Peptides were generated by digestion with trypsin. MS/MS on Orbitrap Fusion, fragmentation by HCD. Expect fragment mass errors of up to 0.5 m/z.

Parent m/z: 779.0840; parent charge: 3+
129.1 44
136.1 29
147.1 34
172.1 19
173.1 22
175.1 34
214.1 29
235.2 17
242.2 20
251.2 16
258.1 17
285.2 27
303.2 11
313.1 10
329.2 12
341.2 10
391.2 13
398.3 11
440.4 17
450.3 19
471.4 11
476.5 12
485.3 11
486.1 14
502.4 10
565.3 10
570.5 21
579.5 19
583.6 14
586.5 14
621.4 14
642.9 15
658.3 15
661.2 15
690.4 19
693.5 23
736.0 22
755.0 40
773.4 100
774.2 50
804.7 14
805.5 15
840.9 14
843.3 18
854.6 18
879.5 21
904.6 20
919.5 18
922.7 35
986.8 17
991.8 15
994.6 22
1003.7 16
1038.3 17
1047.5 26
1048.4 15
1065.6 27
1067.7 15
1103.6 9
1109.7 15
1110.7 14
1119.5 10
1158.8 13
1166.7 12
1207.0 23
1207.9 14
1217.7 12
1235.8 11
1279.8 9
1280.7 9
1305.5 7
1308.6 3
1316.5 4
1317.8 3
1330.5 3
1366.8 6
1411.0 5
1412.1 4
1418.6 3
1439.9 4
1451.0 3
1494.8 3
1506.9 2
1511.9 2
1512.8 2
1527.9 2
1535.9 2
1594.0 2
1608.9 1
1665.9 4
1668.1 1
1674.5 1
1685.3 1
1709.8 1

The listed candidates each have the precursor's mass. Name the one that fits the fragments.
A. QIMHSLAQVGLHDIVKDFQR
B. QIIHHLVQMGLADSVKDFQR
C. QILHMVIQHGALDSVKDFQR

Candidate B: QIIHHLVQMGLADSVKDFQR. Looking at matched b and y ions, we get 11 for A, 18 for B and 13 for C.

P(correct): 0.99
Annotation:
y1	175.1
a2	214.1
b2	242.2
y2-H2O	285.2
y2	303.2
y7++	440.4
y3	450.3
b8++	485.3
y4	565.3
b10-H2O++	570.5
b10++	579.5
y17+++	661.2
y5	693.5
precursor-H2O+++	773.4
y7	879.5
y16++	922.7
y8	994.6
y18++ or y9-H2O	1047.5
y9	1065.6
y11	1235.8
y12	1366.8
b13-NH3	1439.9
y13	1494.8